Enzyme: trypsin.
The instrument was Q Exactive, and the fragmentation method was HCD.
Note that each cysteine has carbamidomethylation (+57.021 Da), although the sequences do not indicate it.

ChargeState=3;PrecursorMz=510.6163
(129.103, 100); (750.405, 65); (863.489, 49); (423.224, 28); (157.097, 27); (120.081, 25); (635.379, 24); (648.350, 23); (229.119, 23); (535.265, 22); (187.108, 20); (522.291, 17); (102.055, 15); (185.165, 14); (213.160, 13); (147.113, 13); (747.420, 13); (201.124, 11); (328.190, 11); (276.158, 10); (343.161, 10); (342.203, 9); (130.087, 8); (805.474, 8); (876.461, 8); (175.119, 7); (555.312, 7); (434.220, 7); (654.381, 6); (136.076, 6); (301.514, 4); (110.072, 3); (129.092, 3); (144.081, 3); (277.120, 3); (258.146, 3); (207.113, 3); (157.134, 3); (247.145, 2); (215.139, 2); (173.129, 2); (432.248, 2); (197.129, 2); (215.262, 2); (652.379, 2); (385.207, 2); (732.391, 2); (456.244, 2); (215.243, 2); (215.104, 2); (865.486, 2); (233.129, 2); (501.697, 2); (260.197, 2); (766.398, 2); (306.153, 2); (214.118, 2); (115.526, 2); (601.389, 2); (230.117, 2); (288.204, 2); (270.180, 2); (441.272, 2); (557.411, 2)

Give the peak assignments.
imm E = 102.055, y1+ = 175.119, a2+ = 185.165, b2+ = 213.160, y3+ = 434.220, b4+ = 441.272, y4+ = 535.265, b5+ = 555.312, y5+ = 648.350, b6+ = 654.381, y6+ = 747.420, b7-NH3+ = 766.398, y7+ = 876.461

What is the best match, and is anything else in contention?
#1 LVVENVEVLTQMR | 0.99
Likely also present: GVIDLVFEK, charge 2, m/z 510.29; its peaks: y1+ = 147.113, b2+ = 157.097, b3+ = 270.180, b4+ = 385.207, y3+ = 423.224, y4+ = 522.291, y5+ = 635.379, y6+ = 750.405, y7+ = 863.489